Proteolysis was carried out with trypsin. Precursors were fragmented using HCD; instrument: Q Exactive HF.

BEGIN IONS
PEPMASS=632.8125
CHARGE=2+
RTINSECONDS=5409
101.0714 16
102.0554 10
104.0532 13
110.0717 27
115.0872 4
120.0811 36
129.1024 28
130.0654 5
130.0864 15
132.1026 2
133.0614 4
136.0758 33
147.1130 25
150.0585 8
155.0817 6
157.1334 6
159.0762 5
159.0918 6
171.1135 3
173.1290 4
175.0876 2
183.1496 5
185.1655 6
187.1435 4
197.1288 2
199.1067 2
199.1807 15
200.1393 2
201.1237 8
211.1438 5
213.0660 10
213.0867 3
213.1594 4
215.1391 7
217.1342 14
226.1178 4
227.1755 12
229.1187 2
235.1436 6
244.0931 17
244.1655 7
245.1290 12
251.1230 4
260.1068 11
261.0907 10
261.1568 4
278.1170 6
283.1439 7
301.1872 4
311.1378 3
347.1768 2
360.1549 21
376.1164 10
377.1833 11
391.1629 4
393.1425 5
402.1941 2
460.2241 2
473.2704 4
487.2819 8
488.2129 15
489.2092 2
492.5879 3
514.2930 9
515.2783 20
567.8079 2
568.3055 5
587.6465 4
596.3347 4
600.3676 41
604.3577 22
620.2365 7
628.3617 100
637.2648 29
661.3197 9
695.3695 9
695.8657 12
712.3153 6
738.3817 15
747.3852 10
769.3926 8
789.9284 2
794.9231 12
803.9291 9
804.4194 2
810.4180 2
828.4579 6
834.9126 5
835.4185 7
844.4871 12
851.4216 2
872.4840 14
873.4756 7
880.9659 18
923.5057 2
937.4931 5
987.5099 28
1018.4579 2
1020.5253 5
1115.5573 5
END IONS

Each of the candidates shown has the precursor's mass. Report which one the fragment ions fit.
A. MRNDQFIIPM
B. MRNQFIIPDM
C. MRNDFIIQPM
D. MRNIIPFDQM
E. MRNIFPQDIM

It is D, MRNIIPFDQM.

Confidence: very strong, 99%
Peak identities: 101.0714 -> immonium Q; 104.0532 -> immonium M; 120.0811 -> immonium F; 150.0585 -> y1; 260.1068 -> y2-H2O; 261.0907 -> y2-NH3; 278.1170 -> y2; 360.1549 -> int. PFD; 376.1164 -> y3-NH3; 391.1629 -> int. FDQ; 393.1425 -> y3; 402.1941 -> b3; 487.2819 -> a4; 488.2129 -> int. PFDQ; 515.2783 -> b4; 600.3676 -> a5; 620.2365 -> y5-NH3; 628.3617 -> b5; 637.2648 -> y5; 844.4871 -> a7; 872.4840 -> b7; 987.5099 -> b8; 1115.5573 -> b9